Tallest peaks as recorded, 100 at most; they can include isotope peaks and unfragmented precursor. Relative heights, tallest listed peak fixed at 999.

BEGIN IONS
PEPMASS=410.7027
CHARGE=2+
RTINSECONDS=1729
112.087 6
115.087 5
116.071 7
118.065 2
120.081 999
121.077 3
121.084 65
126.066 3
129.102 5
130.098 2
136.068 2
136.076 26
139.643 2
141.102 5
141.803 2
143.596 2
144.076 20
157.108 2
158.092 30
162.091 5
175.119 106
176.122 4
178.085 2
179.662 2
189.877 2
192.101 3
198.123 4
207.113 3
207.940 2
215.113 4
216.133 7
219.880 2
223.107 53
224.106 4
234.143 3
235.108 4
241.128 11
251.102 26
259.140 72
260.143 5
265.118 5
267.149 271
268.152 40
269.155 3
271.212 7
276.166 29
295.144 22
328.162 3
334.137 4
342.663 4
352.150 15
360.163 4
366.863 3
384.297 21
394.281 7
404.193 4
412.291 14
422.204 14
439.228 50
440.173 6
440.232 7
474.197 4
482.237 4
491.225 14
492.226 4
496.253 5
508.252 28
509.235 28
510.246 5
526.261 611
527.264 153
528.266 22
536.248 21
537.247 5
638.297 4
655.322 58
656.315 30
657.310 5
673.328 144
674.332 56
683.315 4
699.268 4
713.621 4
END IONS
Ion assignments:
imm R-NH3 112.087
imm F 120.081
imm F isotope 121.084
imm Y 136.076
y1-H2O+ 157.108
y1-NH3+ 158.092
y1+ 175.119
y1+ isotope 176.122
int. FS-CO 207.113
int. SY-CO 223.107
int. FS 235.108
int. SY 251.102
y2-NH3+ 259.140
y2-NH3+ isotope 260.143
int. YT 265.118
a2+ 267.149
a2+ isotope 268.152
a2+ 2nd isotope 269.155
y2+ 276.166
b2+ 295.144
y5-H2O++ 328.162
int. SYT-H2O 334.137
int. SYT 352.150
y3-NH3+ 422.204
y3+ 439.228
y3+ isotope 440.232
y4-H2O+ 508.252
y4-NH3+ 509.235
y4+ 526.261
y4+ isotope 527.264
y4+ 2nd isotope 528.266
y5-H2O+ 655.322
y5+ 673.328
y5+ isotope 674.332
Peptide call: FFSYTR
Probability: 0.99
Mass error: -0.8 ppm; Cleavages seen: 5 of 5; From protein: Aldehyde dehydrogenase, mitochondrial (ALDH2, P05091); Neutral mass: 819.391 Da; Stretches of unproven order: none

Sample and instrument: The origin of the sample is Homo sapiens. Peptides were fragmented with HCD.